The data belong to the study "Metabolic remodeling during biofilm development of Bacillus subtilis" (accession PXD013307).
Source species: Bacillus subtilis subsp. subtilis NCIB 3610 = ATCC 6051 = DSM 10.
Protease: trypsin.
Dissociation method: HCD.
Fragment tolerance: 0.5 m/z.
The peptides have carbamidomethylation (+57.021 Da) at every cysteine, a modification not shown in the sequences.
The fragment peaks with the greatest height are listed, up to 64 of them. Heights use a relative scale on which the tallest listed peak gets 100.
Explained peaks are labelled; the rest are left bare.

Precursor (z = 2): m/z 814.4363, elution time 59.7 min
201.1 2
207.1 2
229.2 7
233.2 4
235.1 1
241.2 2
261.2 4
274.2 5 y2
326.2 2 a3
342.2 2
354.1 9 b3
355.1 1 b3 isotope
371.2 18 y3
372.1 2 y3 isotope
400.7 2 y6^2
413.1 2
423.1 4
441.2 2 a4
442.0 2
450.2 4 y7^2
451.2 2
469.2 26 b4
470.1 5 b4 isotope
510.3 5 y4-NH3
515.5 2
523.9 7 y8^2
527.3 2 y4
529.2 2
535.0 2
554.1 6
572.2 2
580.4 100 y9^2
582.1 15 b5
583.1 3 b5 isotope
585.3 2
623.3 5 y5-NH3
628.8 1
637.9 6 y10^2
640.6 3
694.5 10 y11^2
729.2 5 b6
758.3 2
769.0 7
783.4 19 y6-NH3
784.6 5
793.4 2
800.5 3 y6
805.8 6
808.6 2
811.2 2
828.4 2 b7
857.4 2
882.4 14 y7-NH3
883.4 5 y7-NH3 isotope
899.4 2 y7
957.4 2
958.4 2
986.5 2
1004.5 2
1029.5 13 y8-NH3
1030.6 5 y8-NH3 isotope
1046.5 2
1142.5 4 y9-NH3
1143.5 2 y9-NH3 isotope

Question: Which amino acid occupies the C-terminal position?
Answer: It is arginine (R).

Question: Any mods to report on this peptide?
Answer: Yes, report cyclisation to pyroglutamate on the N-terminus.

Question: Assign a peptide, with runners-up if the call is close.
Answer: (-17.03)-QELDLFVCLRPVR (confident, 99%)

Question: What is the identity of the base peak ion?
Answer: m/z 580.4: y9^2, the last 9 residues (LFVCLRPVR), charge 2+.

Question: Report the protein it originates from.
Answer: Isocitrate dehydrogenase [NADP] (icd, P39126), residues 111 to 123.

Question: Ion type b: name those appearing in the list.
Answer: b3, b4, b5, b6 and b7.

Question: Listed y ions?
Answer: y2, y3, y4, y6, y7, y8, y9, y10 and y11.